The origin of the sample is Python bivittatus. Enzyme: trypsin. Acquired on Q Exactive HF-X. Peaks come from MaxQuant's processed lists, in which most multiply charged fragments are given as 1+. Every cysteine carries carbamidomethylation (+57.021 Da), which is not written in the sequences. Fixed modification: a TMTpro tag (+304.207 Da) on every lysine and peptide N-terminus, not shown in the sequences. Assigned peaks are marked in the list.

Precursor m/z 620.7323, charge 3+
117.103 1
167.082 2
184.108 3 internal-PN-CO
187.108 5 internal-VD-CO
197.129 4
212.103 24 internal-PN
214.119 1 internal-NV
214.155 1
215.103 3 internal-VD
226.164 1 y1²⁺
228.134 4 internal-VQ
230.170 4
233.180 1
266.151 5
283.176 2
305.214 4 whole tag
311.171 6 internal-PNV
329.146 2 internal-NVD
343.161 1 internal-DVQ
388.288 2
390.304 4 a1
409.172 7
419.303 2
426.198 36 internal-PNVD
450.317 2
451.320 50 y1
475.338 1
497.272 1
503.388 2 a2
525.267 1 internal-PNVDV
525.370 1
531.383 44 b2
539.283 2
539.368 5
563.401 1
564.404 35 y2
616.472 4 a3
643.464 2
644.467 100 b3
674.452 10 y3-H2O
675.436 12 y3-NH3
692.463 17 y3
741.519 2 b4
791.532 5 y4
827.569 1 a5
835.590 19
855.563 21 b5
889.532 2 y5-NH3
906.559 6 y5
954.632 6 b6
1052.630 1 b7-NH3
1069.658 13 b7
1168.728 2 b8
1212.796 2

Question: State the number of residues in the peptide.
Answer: 11 residues in total.

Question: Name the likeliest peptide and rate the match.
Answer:
#1 LILPNVDVQLK (99%)

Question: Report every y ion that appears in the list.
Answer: y1, y2, y3, y4 and y5.

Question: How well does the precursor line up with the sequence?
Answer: Taking 620.7320 as the calculated m/z, the error equals +0.5 ppm.